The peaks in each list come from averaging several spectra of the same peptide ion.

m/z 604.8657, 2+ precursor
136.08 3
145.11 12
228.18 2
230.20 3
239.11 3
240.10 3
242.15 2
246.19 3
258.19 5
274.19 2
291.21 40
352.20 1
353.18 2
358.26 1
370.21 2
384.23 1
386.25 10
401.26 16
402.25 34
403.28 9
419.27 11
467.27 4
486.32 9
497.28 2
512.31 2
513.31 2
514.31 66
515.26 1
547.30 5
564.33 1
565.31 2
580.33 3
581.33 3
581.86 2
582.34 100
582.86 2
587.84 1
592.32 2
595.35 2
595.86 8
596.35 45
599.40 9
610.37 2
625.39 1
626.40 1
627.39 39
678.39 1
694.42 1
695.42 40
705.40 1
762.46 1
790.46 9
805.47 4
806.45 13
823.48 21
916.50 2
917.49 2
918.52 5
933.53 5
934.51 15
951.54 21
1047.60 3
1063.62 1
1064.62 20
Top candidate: [iTRAQ4plex]-LQQIYQK[iTRAQ4plex] - firm
Modified residues: an iTRAQ 4-plex tag on the N-terminus and an iTRAQ 4-plex tag on K7
Formula: C50[13C]6H93N13[15N]2O14
Calculated mass: 1207.7168 Da
Fragment ions: y(1) +K[iTRAQ4plex] = 291.21; y(2) +Q = 419.27; y(3) +Y = 582.34; y(4) +I = 695.42; y(5) +Q = 823.48; y(6) +Q = 951.54; b(1) +[iTRAQ4plex]-L = 258.19; b(2) +Q = 386.25; b(3) +Q = 514.31; b(4) +I = 627.39; b(5) +Y = 790.46; b(6) +Q = 918.52; y(1)-NH3 = 274.19; y(2)-H2O = 401.26; y(2)-NH3 = 402.25; y(3)-H2O = 564.33; y(3)-NH3 = 565.31; y(4)-NH3 = 678.39; y(5)-NH3 = 806.45; y(6)-NH3 = 934.51; b(3)-NH3 = 497.28; b(4)-NH3 = 610.37; a(1) = 230.20; a(2) = 358.26; a(3) = 486.32; a(4) = 599.40; a(5) = 762.46; p-H2O²⁺ = 595.86; p-NH3²⁺ = 596.35; int(QI) = 242.15; int(QQI) = 370.21; Imm-Y = 136.08; whole tag = 145.11

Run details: The analysed material came from Plasmodium falciparum. Peptides were fragmented with HCD.